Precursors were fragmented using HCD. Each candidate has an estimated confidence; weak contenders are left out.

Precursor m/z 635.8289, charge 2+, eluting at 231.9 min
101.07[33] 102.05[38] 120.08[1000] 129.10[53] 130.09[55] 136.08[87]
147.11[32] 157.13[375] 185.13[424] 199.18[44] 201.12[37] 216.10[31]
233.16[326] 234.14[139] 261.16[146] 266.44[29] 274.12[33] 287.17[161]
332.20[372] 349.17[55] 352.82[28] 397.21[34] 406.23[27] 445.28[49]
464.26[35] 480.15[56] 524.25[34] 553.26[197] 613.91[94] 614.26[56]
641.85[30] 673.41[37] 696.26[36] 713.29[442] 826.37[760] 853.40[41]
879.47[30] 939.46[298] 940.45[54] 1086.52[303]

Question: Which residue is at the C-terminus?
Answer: Lysine (K).

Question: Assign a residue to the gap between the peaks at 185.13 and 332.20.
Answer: The residue mass of phenylalanine (F) is 147.07, which matches the gap of 147.07.

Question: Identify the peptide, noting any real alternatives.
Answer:
1) ALFIIC(+57.02)GFDSK, 99%

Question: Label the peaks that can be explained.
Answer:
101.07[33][?] 102.05[38][?] 120.08[1000][Imm-F] 129.10[53][y1-H2O] 130.09[55][y1-NH3] 136.08[87][?]
147.11[32][y1] 157.13[375][a2] 185.13[424][b2] 199.18[44][?] 201.12[37][?] 216.10[31][?]
233.16[326][internal-LF-CO] 234.14[139][y2] 261.16[146][internal-LF] 266.44[29][?] 274.12[33][internal-IC(+57.02)] 287.17[161][?]
332.20[372][b3] 349.17[55][y3] 352.82[28][?] 397.21[34][?] 406.23[27][?] 445.28[49][b4]
464.26[35][?] 480.15[56][internal-C(+57.02)GFD] 524.25[34][?] 553.26[197][y5] 613.91[94][?] 614.26[56][?]
641.85[30][?] 673.41[37][?] 696.26[36][y6-NH3] 713.29[442][y6] 826.37[760][y7] 853.40[41][?]
879.47[30][?] 939.46[298][y8] 940.45[54][?] 1086.52[303][y9]

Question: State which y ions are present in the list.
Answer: y1, y2, y3, y5, y6, y7, y8 and y9.